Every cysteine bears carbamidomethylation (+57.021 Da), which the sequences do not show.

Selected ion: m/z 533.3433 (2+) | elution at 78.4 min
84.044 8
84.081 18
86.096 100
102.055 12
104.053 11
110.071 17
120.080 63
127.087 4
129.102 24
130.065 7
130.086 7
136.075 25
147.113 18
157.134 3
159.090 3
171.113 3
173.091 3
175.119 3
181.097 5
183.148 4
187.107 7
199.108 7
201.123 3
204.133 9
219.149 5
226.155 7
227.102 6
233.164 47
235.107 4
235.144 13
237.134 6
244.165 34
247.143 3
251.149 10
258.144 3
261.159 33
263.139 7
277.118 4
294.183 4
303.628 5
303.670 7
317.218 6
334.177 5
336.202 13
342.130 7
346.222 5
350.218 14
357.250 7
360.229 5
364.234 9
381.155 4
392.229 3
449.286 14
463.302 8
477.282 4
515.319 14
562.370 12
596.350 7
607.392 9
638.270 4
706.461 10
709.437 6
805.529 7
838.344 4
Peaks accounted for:
- 86.10: imm(L/I)
- 120.08: imm(F)
- 233.16: a2
- 244.17: y2
- 261.16: b2
- 129.10: y1-18
- 84.08: imm(K-17)
- 147.11: y1
- 110.07: imm(H)
- 449.29: internal-VVHL
- 350.22: internal-VHL
- 336.20: internal-VVH
- 251.15: internal-HL
- 706.46: y6
- 364.23: internal-HLL
- 607.39: y5
- 463.30: internal-VHLL
- 805.53: y7
- 130.09: y1-17
- 226.16: y2-18
- 357.25: y3
- 596.35: b5
- 709.44: b6
- 237.13: internal-VH
- 360.23: b3
- 219.15: internal-FV-28
- 247.14: internal-FV
Peptide matches: {"LFVVHLLPK": "99%"}
Modified residues: none
Error: -2.4 ppm
Explained intensity: 68%
Cleavages seen: 7 of 8
Organism: Homo sapiens
Residues the ladder does not order: L1-F2
Another precursor seems to contribute: GHGEWAEAMLPTLGK, charge 3, m/z 532.93; its peaks: y2 204.13, y3 317.22, y5 515.32, b6 638.27, b8 838.34

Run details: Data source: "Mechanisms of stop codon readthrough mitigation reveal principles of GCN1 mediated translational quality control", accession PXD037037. Organisms in this study: Caenorhabditis elegans and Homo sapiens. Digestion: trypsin. MS instrument: Q Exactive HF | fragmentation: HCD.